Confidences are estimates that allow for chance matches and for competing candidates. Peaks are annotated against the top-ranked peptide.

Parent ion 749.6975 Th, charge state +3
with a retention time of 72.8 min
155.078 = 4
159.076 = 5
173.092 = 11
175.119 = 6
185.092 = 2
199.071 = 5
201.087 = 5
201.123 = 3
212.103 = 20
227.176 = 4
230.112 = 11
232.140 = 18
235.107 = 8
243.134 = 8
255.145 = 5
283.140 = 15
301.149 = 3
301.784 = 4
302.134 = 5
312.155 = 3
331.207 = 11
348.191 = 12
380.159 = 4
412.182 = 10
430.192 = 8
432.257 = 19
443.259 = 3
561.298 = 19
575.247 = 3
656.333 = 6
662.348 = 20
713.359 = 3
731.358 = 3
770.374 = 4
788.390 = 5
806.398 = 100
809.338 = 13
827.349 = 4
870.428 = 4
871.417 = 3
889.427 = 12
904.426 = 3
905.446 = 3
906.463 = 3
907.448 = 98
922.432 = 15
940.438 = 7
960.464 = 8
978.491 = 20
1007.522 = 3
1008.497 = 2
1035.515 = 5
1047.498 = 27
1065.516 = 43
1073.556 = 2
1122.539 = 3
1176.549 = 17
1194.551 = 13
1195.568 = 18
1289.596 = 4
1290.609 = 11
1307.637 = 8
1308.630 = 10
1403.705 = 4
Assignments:
mz,ion
175.119,y1+ +R
232.140,y2+ +G
331.207,y3+ +V
432.257,y4+ +T
561.298,y5+ +E
662.348,y6+ +T
806.398,y8+ +GS
907.448,y9+ +T
978.491,y10+ +A
1065.516,y11+ +S
1194.551,y12+ +E
1307.637,y13+ +L
230.112,b3+ +GAT
301.149,b4+ +A
430.192,b5+ +E
827.349,b8+ +YSF
940.438,b9+ +L
731.358,y7-H2O+
788.390,y8-H2O+
889.427,y9-H2O+
960.464,y10-H2O+
1047.498,y11-H2O+
1176.549,y12-H2O+
1290.609,y13-NH3+
1403.705,y14-NH3+
212.103,b3-H2O+
283.140,b4-H2O+
412.182,b5-H2O+
575.247,b6-H2O+
809.338,b8-H2O+
922.432,b9-H2O+
1035.515,b10-H2O+
159.076,int. SA
173.092,int. AT
201.087,int. AE
201.123,int. TV
227.176,int. LL
235.107,int. SF
243.134,int. LE
302.134,int. TAE
348.191,int. SFL
1308.630,y13+ isotope
Best match: GATAEYSFLLESATGSTETVGR
ID confidence: firm
Modified residues: none
Formula: C96H151N25O37
Theoretical neutral mass: 2246.0703 Da
Precursor error: +0.2 ppm
Bond coverage: 16 of 21
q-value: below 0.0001
Source protein: Anthranilate synthase (SMACR_08688, A0A8S8ZG58)
Protein positions: 59-80
Precursor neutral mass: 2246.071 Da

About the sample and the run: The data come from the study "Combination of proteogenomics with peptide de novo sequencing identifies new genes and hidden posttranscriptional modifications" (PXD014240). The sample material stems from Sordaria macrospora. Recorded for this sample: strain: R19027 (wild type); genotype: wild type; genome: PRJNA391581; material: mycelium; time: 7 days; medium: BMM liquid medium; method: trypsin digestion, pH 8. The proteins underwent trypsin digestion.